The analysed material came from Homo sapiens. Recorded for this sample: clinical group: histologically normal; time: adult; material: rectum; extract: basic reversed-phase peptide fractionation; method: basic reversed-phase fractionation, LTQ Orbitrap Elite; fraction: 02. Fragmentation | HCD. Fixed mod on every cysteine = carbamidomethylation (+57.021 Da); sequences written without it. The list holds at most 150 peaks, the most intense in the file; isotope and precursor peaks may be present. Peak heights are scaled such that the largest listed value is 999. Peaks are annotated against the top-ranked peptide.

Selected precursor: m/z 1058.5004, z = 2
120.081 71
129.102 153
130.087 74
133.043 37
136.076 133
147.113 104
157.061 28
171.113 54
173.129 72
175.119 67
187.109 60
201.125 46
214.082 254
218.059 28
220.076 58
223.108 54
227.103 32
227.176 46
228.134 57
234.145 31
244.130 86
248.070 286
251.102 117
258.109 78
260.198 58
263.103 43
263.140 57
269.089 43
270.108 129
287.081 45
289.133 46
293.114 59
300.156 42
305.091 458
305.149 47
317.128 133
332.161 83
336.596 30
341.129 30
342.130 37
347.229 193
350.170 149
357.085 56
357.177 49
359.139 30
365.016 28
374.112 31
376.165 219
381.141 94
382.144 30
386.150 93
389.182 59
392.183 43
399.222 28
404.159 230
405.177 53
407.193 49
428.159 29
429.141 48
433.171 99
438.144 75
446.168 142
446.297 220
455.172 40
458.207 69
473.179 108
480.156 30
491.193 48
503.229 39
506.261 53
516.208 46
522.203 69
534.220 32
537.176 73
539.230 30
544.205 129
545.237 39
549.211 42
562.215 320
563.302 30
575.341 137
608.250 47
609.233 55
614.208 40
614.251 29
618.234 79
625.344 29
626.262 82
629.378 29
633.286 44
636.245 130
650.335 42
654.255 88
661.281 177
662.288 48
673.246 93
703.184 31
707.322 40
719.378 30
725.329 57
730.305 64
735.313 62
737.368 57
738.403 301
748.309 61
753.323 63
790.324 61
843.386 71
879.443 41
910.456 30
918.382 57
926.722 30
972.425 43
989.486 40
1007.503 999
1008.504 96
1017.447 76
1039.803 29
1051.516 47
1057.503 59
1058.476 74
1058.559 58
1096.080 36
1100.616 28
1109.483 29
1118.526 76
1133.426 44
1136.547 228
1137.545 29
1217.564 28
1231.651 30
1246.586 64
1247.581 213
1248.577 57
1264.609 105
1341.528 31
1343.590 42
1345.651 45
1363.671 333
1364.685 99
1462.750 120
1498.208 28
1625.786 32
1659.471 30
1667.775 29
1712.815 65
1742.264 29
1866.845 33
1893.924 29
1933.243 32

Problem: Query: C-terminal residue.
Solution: K, lysine.

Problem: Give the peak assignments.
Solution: [(147.113, "y1"), (260.198, "y2"), (347.229, "y3"), (446.297, "y4"), (575.341, "y5"), (738.403, "y6"), (910.456, "y8"), (1007.503, "y9"), (1136.547, "y10"), (1264.609, "y11"), (1363.671, "y12"), (1462.750, "y13"), (248.070, "b2"), (305.091, "b3"), (404.159, "b4"), (491.193, "b5"), (654.255, "b6"), (753.323, "b7"), (1109.483, "b10"), (129.102, "y1-H2O"), (130.087, "y1-NH3"), (989.486, "y9-H2O"), (1246.586, "y11-H2O"), (1247.581, "y11-NH3"), (287.081, "b3-H2O"), (386.150, "b4-H2O"), (473.179, "b5-H2O"), (636.245, "b6-H2O"), (735.313, "b7-H2O"), (220.076, "a2"), (376.165, "a4"), (626.262, "a6"), (725.329, "a7"), (173.129, "SI-CO internal"), (187.109, "VS internal"), (201.125, "SI internal"), (218.059, "CG internal"), (223.108, "SY-CO internal"), (227.103, "EP internal"), (228.134, "VQ internal"), (244.130, "GVS internal"), (251.102, "SY internal"), (258.109, "QE internal"), (263.140, "YV internal"), (270.108, "PGD internal"), (293.114, "YE internal"), (317.128, "CGV internal"), (332.161, "VSY-H2O internal"), (350.170, "VSY internal"), (357.177, "VQE internal"), (392.183, "YEV internal"), (407.193, "GVSY internal"), (433.171, "PGDY internal"), (562.215, "PGDYE internal"), (661.281, "PGDYEV internal"), (133.043, "immonium C(cam)"), (136.076, "immonium Y"), (662.288, "PGDYEV internal iso1"), (1008.504, "y9 iso1"), (1137.545, "y10 iso1"), (1248.577, "y11-NH3 iso1"), (1364.685, "y12 iso1")]

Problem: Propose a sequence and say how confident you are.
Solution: SCGVSYVVQEPGDYEVSIK
Estimated probability: 0.99

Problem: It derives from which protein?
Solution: Filamin-C (FLNC, Q14315), residues 2368 to 2386.

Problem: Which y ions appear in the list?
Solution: y1, y2, y3, y4, y5, y6, y8, y9, y10, y11, y12 and y13.

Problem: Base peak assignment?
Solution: Assignment for m/z 1007.503: y9, i.e. the last 9 residues (PGDYEVSIK), charge 1+.